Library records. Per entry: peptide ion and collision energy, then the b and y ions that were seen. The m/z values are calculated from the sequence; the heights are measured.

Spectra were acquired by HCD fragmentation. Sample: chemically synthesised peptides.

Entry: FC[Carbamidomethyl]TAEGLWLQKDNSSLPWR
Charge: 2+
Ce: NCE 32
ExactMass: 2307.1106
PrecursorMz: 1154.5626
mass;rel. int.;annotation
175.119;28.0;y1+
308.106;26.0;b2+
409.154;18.0;b3+
458.251;72.0;y3+
571.335;10.0;y4+
658.367;12.0;y5+
745.399;12.0;y6+
765.397;18.0;y12++
779.339;12.0;b7+
821.939;12.0;y13++
850.449;18.0;y14++
859.442;70.0;y7+
950.489;22.0;y16++
965.419;12.0;b8+
974.469;54.0;y8+
1001.013;22.0;y17++
1102.564;70.0;y9+
1230.623;90.0;y10+
1343.707;84.0;y11+
1529.786;100.0;y12+
1642.870;16.0;y13+
1699.891;46.0;y14+
1899.971;10.0;y16+

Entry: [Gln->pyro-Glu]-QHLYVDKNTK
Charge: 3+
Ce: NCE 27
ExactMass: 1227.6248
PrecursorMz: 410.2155
mass;rel. int.;annotation
147.113;11.0;y1+
245.653;14.0;y4++
248.160;6.0;y2+
249.098;100.0;b2+
303.166;10.0;y5++
352.701;13.0;y6++
362.182;65.0;b3+
434.232;57.0;y7++
490.298;19.0;y4+
490.774;36.0;y8++
525.246;41.0;b4+
541.767;6.0;b9++
559.304;2.0;y9++
605.325;48.0;y5+
624.314;9.0;b5+
704.394;23.0;y6+
739.341;12.0;b6+
867.436;7.0;b7+

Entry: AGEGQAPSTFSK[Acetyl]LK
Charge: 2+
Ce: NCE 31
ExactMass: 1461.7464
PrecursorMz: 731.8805
mass;rel. int.;annotation
129.066;6.0;b2+
147.113;2.0;y1+
258.108;6.0;b3+
260.197;2.0;y2+
315.130;8.0;b4+
430.302;4.0;y3+
443.188;6.0;b5+
475.271;7.0;y8++
514.226;8.0;b6+
517.334;7.0;y4+
664.403;6.0;y5+
765.451;5.0;y6+
852.483;7.0;y7+
949.535;100.0;y8+
1020.572;34.0;y9+
1148.631;2.0;y10+
1205.652;6.0;y11+

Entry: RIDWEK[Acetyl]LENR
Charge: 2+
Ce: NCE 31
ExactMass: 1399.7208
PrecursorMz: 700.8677
mass;rel. int.;annotation
175.119;21.0;y1+
270.192;6.0;b2+
289.162;61.0;y2+
385.219;96.0;b3+
418.204;2.0;y3+
435.727;7.0;b6++
492.269;2.0;b7++
531.289;3.0;y4+
571.299;6.0;b4+
700.341;37.0;b5+
830.437;7.0;y6+
870.447;20.0;b6+
983.531;17.0;b7+
1016.516;100.0;y7+
1112.573;50.0;b8+
1131.543;16.0;y8+
1226.616;16.0;b9+
1244.627;22.0;y9+

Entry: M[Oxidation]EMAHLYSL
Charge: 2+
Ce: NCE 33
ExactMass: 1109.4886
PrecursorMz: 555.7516
mass;rel. int.;annotation
110.071;29.0;imm. H
132.102;71.0;y1+
219.134;100.0;y2+
277.085;24.0;b2+
308.615;24.0;b5++
365.157;11.0;b6++
382.197;10.0;y3+
408.126;21.0;b3+
446.688;3.0;b7++
479.163;22.0;b4+
490.204;5.0;b8++
616.222;76.0;b5+
632.340;11.0;y5+
703.377;10.0;y6+
729.306;47.0;b6+
834.418;15.0;y7+
892.369;19.0;b7+
963.460;5.0;y8+
979.401;6.0;b8+